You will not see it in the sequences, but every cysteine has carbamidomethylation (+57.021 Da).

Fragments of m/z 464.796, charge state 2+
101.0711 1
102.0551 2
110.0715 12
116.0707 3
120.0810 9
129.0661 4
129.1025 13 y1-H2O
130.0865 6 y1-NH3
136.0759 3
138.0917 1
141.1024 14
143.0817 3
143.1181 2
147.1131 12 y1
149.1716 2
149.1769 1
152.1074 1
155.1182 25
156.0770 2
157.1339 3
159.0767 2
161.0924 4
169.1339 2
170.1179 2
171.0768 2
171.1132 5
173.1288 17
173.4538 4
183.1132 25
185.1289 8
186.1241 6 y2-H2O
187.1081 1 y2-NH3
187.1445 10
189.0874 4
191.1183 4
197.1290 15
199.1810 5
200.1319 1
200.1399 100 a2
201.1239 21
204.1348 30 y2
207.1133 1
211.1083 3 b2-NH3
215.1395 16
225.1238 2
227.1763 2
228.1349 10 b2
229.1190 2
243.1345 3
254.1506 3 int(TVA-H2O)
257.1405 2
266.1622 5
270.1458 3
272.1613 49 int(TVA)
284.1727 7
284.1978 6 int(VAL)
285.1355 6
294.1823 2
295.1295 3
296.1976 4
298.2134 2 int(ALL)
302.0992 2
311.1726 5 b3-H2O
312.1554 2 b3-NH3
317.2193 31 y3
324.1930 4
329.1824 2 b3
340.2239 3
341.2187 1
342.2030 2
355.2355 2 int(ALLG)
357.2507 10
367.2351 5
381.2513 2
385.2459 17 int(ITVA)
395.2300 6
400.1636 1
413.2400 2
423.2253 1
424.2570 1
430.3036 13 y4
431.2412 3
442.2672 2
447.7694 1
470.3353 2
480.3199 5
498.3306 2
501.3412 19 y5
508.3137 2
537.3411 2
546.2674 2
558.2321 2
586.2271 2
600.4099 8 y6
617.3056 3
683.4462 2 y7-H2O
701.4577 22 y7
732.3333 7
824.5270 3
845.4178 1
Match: NITVALLGK (0.99)
PTMs: none; Bonds covered: 7 of 8; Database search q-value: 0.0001; Source protein: DNA polymerase I (polA, D5RBN6); Position in protein: 143-151; Protein's organism: Fusobacterium nucleatum; Neutral mass: 927.577 Da; Order not fixed by the main ion series: N1-I2

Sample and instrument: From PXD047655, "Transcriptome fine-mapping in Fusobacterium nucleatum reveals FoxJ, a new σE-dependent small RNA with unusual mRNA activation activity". Sample origin: Fusobacterium nucleatum subsp. nucleatum ATCC 23726. Experimental condition: strain: ATCC 23726; material: cells; genome: NZ_CP028109.1. Digest: trypsin. Acquisition details: instrument Orbitrap Fusion, fragmentation HCD.